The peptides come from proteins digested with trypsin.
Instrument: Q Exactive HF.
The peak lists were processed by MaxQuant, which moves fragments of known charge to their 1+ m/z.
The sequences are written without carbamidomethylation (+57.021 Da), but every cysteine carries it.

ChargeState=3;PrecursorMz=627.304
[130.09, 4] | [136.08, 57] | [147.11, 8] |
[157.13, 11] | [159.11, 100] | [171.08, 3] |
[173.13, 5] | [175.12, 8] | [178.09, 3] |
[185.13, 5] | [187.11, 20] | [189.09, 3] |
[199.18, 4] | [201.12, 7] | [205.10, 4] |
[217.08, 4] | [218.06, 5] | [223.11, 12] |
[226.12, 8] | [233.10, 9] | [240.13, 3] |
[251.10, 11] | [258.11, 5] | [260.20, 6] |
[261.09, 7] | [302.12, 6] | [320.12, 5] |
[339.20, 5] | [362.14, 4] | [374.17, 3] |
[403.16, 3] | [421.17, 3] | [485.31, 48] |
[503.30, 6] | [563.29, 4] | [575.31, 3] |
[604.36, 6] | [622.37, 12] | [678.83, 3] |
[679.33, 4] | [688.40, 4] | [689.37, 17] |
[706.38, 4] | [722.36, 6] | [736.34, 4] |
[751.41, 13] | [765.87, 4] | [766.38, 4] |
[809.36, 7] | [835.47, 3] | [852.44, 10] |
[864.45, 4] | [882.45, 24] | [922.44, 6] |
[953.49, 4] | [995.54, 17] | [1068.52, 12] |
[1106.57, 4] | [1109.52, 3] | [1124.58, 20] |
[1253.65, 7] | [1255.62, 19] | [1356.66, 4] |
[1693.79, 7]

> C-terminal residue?
Lysine [K].

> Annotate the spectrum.
- 130.09: y1-NH3
- 136.08: immonium Y
- 147.11: y1
- 159.11: a2
- 171.08: int. ST-H2O
- 187.11: b2
- 189.09: int. ST
- 205.10: int. TM-CO
- 223.11: int. YS-CO
- 226.12: int. PQ
- 233.10: int. TM
- 251.10: int. YS
- 260.20: y2
- 261.09: int. ME
- 339.20: int. PQI
- 362.14: int. TME
- 374.17: int. MEL
- 485.31: y4
- 622.37: y5
- 678.83: y11(2+)
- 722.36: y12(2+)
- 751.41: y6
- 765.87: y13(2+)
- 766.38: y13(2+) M+1
- 864.45: y7-H2O
- 882.45: y7
- 995.54: y8
- 1106.57: y9-H2O
- 1124.58: y9
- 1255.62: y10
- 1356.66: y11
- 1693.79: y14

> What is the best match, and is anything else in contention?
SVYSSTMELMEHPQIK
Match confidence: secure, 99%